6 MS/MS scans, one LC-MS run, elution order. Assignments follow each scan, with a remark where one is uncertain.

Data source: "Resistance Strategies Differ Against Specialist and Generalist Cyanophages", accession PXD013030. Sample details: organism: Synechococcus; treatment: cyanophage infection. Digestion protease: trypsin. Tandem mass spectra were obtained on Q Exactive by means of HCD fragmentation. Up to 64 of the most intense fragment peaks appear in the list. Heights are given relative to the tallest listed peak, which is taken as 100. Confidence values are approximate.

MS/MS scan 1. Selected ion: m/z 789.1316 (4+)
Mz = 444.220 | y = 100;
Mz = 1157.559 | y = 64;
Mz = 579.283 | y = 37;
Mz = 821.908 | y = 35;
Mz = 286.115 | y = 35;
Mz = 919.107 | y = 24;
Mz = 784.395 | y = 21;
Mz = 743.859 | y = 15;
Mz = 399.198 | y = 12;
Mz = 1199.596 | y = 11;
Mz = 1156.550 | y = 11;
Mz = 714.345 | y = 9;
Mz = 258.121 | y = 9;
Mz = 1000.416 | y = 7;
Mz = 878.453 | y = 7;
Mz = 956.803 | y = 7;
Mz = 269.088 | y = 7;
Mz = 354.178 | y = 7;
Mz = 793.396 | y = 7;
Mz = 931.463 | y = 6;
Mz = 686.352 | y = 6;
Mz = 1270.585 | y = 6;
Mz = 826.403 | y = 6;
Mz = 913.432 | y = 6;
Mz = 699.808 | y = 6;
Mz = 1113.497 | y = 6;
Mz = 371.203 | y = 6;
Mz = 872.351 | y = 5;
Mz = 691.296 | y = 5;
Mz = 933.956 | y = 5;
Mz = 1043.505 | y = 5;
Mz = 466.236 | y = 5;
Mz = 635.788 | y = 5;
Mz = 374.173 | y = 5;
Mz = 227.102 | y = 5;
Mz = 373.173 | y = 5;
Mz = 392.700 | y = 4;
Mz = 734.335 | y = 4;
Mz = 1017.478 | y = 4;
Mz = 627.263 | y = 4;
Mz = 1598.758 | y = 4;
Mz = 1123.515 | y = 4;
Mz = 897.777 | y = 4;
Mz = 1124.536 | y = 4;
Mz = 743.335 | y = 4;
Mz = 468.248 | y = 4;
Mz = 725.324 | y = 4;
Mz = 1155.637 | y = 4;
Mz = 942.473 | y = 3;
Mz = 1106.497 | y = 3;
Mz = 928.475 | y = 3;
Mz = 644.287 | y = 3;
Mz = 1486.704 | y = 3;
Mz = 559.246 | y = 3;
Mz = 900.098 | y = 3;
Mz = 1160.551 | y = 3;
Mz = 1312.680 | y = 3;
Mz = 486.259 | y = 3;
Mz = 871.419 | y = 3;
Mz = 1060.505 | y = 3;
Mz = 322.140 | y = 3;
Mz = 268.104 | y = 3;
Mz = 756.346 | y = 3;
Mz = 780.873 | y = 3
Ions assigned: 444.220 = y4, 559.246 = y5, 784.395 = y7, 392.700 = y7++, 931.463 = y8, 466.236 = y8++, 1060.505 = y9, 354.178 = y9+++, 1157.559 = y10, 579.283 = y10++, 686.352 = y12++, 1486.704 = y13, 743.859 = y13++, 793.396 = y14++, 821.908 = y15++, 878.453 = y16++, 942.473 = y17++, 1123.515 = b12, 699.808 = b14++, 756.346 = b15++, 933.956 = y17-NH3++, 627.263 = b13-NH3++, 691.296 = b14-NH3++, 227.102 = int(PE), 373.173 = int(GVDT), 374.173 = int(PEF), 714.345 = int(PEFPKD)
Putative peptide: EGDVKGSSNAGVM[+15.9949]QLGVDTLPEFPKDPGDR plus a sodium ion in place of a proton (+21.982 Da), site not determined (confidence 40%)
Observed mass: 3152.497 Da

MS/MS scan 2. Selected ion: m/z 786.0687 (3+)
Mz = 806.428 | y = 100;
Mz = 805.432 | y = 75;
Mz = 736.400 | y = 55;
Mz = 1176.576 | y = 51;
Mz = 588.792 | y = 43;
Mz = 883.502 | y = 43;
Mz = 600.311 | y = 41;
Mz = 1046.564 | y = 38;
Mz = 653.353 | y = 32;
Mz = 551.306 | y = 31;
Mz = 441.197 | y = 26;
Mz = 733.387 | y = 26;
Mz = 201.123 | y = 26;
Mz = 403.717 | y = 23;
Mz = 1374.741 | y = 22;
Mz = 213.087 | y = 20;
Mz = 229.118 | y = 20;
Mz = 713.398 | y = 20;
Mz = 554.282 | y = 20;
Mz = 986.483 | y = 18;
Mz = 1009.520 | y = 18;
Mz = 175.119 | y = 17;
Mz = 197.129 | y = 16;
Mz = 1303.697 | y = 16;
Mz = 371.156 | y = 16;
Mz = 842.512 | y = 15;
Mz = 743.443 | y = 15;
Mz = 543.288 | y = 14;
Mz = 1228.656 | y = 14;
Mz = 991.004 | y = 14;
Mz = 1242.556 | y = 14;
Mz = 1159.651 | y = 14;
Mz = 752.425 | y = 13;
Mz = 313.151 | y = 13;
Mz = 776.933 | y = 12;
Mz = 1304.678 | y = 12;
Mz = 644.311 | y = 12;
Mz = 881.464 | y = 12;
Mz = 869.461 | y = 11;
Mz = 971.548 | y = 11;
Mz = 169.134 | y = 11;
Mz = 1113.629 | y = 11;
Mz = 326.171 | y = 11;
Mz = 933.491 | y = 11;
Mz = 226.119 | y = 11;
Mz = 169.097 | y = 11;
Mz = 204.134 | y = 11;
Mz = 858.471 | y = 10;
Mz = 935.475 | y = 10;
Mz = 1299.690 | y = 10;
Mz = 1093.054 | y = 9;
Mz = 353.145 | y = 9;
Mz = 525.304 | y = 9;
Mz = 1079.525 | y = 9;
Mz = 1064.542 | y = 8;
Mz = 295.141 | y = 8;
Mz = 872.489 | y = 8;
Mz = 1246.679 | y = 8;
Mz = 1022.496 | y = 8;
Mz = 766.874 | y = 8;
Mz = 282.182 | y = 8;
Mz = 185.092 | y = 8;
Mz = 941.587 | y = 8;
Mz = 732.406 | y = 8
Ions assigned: none made
Putative peptide: unidentified
Observed mass: 2355.184 Da

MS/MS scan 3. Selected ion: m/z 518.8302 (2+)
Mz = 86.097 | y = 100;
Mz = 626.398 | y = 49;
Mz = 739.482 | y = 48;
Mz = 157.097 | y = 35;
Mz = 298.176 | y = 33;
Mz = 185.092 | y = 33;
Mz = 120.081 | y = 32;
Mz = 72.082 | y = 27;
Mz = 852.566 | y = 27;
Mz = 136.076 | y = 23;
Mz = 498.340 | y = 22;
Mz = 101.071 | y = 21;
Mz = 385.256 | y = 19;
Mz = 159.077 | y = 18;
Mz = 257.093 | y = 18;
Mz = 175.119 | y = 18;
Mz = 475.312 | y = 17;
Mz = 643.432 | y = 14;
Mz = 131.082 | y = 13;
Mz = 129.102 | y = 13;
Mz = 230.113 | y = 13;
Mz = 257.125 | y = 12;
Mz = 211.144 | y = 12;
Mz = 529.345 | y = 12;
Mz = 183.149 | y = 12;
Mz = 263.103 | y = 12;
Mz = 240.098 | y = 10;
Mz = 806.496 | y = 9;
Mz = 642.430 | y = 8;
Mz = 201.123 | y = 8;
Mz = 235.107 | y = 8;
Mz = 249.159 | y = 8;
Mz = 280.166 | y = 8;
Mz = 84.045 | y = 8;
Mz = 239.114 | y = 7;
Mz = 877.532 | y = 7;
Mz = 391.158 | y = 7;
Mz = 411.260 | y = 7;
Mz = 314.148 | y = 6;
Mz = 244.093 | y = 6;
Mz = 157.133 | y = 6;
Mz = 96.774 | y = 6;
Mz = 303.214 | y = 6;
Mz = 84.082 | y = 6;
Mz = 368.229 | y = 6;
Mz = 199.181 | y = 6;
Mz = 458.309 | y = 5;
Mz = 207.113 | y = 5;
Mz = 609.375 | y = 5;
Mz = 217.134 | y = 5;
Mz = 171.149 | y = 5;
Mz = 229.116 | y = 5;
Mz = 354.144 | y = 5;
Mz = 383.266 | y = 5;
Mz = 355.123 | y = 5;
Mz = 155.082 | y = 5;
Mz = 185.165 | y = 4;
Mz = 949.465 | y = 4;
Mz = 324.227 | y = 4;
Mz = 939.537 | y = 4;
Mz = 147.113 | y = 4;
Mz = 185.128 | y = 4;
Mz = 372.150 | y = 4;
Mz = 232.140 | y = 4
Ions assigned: 175.119 = y1, 498.340 = y4, 626.398 = y5, 739.482 = y6, 852.566 = y7, 475.312 = y8++, 185.092 = b2, 298.176 = b3, 411.260 = b4, 609.375 = y5-NH3, 280.166 = b3-H2O, 157.097 = a2, 383.266 = a4, 183.149 = int(PL-CO), 211.144 = int(PL), 324.227 = int(PLL), 84.045 = immonium Q-NH3, 86.097 = immonium L/I, 101.071 = immonium Q
Putative peptide: SPLLQPLLR (confidence 85%); SPLLQLPLR (confidence 10%)
These differ by one swap of neighbours.
Monoisotopic mass: 1035.6441 Da; Precursor error: +1.7 ppm; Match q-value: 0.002; Observed mass: 1035.646 Da; Specificity: one end was not made by the enzyme

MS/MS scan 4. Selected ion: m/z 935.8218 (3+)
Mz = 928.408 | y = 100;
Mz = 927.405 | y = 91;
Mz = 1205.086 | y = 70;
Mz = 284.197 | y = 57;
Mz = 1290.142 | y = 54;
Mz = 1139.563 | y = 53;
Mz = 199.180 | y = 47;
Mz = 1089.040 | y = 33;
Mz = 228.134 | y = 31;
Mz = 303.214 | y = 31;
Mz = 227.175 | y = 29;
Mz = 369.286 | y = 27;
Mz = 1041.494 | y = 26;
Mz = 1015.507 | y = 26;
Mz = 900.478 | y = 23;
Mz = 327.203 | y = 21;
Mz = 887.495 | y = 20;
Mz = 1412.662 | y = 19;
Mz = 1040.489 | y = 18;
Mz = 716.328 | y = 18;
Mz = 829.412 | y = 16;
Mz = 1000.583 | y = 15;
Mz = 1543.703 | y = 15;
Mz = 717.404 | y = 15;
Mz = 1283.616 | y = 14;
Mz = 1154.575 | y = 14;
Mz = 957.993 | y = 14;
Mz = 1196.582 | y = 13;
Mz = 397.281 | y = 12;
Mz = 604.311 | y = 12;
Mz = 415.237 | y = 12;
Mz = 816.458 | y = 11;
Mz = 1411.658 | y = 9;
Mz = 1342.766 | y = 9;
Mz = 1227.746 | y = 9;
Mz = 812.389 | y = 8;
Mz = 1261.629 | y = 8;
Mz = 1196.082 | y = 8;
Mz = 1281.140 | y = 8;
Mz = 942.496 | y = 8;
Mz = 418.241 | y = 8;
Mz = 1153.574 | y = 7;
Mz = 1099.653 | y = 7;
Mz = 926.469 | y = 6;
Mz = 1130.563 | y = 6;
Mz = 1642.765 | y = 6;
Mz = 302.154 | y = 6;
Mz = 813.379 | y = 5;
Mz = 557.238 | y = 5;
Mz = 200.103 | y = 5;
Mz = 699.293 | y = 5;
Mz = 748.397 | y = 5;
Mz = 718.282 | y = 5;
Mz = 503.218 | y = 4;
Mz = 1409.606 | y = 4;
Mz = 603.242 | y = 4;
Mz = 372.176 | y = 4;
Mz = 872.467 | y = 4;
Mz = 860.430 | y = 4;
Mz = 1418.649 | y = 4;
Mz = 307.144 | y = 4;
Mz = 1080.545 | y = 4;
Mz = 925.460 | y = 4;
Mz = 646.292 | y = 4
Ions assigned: none made
Putative peptide: unidentified
Observed mass: 2804.444 Da

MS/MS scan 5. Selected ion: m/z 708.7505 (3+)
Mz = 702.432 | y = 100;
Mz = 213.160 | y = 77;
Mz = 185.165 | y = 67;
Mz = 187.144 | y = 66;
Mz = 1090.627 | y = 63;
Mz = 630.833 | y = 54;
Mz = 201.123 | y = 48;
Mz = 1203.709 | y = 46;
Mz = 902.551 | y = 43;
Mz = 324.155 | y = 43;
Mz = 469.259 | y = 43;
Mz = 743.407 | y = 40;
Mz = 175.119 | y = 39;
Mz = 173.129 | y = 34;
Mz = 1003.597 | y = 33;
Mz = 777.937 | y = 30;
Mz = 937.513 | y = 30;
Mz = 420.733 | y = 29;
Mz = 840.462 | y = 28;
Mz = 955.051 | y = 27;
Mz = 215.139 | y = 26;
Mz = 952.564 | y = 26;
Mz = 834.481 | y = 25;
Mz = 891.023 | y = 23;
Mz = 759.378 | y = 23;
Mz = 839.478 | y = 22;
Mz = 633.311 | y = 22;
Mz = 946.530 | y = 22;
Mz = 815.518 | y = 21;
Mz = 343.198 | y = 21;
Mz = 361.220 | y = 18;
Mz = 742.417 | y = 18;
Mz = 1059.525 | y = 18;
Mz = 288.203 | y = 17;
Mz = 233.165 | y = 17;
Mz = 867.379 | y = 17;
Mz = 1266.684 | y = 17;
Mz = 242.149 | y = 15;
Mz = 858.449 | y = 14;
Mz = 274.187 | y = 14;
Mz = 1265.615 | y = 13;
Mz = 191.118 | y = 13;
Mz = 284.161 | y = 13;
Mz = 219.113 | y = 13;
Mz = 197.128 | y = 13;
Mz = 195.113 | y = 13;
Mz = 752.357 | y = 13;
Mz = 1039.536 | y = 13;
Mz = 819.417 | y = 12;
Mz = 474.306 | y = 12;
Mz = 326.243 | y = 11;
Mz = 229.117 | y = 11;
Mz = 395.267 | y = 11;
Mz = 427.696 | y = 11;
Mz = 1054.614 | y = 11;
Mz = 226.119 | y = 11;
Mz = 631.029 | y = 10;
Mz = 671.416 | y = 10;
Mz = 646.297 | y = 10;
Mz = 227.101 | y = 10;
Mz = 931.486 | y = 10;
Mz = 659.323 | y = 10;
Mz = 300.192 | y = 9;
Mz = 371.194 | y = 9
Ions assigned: 742.417 = y12++, 777.937 = y13++, 834.481 = y14++, 891.023 = y15++, 955.051 = y16++, 215.139 = b2, 343.198 = b3, 946.530 = y16-NH3++, 197.128 = b2-H2O, 187.144 = a2
Putative peptide: TIQLLAFLQHLKAEQELK with an M+1 precursor (confidence 65%)
Observed mass: 2123.230 Da (M+1 peak)

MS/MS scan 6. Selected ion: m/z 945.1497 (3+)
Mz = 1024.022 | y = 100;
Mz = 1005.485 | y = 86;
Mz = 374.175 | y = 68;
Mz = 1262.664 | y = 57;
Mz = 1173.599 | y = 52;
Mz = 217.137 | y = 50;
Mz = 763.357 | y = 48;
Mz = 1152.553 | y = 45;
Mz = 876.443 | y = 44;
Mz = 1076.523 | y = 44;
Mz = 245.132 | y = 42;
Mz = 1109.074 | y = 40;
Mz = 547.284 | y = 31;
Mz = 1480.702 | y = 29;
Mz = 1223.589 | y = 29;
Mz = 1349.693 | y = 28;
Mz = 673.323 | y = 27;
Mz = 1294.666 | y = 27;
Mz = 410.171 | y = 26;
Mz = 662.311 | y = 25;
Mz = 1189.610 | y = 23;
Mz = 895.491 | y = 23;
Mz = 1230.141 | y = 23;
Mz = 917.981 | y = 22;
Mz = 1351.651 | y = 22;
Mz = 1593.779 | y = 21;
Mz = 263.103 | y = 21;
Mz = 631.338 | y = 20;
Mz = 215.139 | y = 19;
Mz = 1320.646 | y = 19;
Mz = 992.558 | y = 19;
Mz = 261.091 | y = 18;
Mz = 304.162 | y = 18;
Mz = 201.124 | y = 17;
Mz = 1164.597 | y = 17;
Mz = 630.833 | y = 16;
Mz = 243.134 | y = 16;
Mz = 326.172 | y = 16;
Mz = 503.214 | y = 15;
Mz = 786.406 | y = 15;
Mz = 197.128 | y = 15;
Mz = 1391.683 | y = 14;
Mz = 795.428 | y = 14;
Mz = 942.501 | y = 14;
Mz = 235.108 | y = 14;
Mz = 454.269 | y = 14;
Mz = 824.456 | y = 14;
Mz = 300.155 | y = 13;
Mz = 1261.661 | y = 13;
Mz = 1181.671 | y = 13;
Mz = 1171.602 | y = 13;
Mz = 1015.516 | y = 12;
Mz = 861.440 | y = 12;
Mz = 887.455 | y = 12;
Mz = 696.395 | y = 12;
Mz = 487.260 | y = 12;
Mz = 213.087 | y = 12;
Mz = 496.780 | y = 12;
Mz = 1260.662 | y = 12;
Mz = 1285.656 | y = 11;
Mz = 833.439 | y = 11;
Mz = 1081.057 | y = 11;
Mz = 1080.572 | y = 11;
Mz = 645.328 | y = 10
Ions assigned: 304.162 = y2, 547.284 = y5, 662.311 = y6, 763.357 = y7, 876.443 = y8, 1005.485 = y9, 1152.553 = y10, 1223.589 = y11, 1351.651 = y12, 1480.702 = y13, 1593.779 = y14, 861.440 = y15++, 917.981 = y16++, 1024.022 = y18++, 1080.572 = y19++, 1109.074 = y20++, 1173.599 = y21++, 1230.141 = y22++, 1294.666 = y23++, 245.132 = b2, 374.175 = b3, 487.260 = b4, 673.323 = b6, 786.406 = b7, 1015.516 = y18-NH3++, 1164.597 = y21-H2O++, 1285.656 = y23-H2O++, 217.137 = a2, 645.328 = a6, 197.128 = int(LT-H2O), 213.087 = int(PD), 215.139 = int(LT), 243.134 = int(EI), 261.091 = int(ME), 300.155 = int(IEG), 326.172 = int(LPD), 454.269 = int(PDLK), 503.214 = int(MEIE), 696.395 = int(PDLKLE)
Putative peptide: IMEIEGLPDLKLEQAFELTDATAER with an M+1 precursor (confidence 99%)
Monoisotopic mass: 2831.4263 Da; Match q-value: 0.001; Observed mass: 2832.427 Da (M+1 peak)